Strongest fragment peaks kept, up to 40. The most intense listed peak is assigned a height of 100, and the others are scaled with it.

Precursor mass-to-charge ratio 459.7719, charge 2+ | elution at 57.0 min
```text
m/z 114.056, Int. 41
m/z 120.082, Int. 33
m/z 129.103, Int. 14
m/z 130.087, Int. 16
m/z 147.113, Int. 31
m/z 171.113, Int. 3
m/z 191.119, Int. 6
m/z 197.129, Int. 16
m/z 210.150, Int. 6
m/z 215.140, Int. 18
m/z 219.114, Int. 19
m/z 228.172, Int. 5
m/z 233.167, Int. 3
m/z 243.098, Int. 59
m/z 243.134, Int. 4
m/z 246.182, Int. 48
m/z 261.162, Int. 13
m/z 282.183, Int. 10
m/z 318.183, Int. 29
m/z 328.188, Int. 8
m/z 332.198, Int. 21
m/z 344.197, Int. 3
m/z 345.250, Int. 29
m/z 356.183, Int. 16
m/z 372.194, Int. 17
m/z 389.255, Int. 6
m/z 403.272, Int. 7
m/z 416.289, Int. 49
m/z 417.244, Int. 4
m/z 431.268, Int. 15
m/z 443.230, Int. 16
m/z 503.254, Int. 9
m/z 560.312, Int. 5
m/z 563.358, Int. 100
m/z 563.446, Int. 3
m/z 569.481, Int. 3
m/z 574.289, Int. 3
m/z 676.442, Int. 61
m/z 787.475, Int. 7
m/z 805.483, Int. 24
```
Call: [+42.0106]-AELFAVVK
Certainty: very strong, 99%
Molecular formula: C44H71N9O12; Precursor mass error: +7.6 ppm; Bond coverage: 7 of 7; Source protein: Vacuolar protein sorting-associated protein 28 homolog (VPS28, Q9UK41); Neutral mass: 917.529 Da; Order taken from the database: none
Fragment assignments: {"114.056": "b1", "120.082": "imm. F", "129.103": "y1-H2O", "130.087": "y1-NH3", "147.113": "y1", "171.113": "int AV", "191.119": "int FA-CO", "215.140": "int EL-CO", "219.114": "int FA", "228.172": "y2-H2O", "233.167": "int LF-CO", "243.098": "b2", "243.134": "int EL", "246.182": "y2", "261.162": "int LF", "282.183": "y5++", "318.183": "int FAV", "328.188": "a3", "332.198": "int LFA", "345.250": "y3", "356.183": "b3", "416.289": "y4", "431.268": "int LFAV", "503.254": "b4", "563.358": "y5", "574.289": "b5", "676.442": "y6", "787.475": "y7-H2O", "805.483": "y7"}

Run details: Origin (species): Homo sapiens. Acquired with HCD fragmentation.